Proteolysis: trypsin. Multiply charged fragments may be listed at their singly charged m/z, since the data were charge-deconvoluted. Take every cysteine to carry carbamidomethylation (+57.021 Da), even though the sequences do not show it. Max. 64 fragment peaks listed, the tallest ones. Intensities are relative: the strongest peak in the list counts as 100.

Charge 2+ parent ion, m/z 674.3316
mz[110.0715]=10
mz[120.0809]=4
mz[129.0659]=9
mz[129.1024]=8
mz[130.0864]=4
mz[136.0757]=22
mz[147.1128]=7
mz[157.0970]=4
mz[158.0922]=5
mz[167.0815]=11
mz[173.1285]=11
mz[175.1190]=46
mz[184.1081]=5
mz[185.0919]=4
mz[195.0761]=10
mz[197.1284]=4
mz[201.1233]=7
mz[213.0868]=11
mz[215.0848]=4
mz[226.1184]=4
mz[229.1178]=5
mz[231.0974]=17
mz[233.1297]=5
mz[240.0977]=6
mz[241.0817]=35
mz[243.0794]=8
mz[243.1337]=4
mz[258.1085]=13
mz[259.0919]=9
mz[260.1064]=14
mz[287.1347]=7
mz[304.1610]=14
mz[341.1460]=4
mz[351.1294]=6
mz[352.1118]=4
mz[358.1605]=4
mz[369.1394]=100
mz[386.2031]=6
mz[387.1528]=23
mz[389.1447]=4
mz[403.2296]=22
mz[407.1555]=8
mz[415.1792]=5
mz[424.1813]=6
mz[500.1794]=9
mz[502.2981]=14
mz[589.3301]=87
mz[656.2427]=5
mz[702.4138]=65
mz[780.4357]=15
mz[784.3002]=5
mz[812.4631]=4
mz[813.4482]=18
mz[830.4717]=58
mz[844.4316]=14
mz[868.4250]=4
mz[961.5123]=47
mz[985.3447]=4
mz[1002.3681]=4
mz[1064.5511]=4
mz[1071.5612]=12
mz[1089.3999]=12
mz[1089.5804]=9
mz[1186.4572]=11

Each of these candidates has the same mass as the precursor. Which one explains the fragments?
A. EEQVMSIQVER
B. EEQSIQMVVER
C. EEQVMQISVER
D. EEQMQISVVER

EEQMQISVVER (D). b and y ions with a match: 7 for A, 8 for B, 7 for C and 11 for D.

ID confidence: firm
Peak identities: 158.0922 is y1-NH3, 173.1285 is internal-IS-CO, 175.1190 is y1, 201.1233 is internal-IS, 229.1178 is internal-VE, 231.0974 is a2, 240.0977 is internal-EQ-H2O, 241.0817 is b2-H2O, 258.1085 is internal-EQ, 259.0919 is b2, 260.1064 is internal-QM, 287.1347 is y2-NH3, 304.1610 is y2, 369.1394 is b3-H2O, 386.2031 is y3-NH3, 387.1528 is b3, 403.2296 is y3, 500.1794 is b4-H2O, 502.2981 is y4, 589.3301 is y5, 702.4138 is y6, 812.4631 is y7-H2O, 813.4482 is y7-NH3, 830.4717 is y7, 961.5123 is y8, 1071.5612 is y9-H2O, 1089.5804 is y9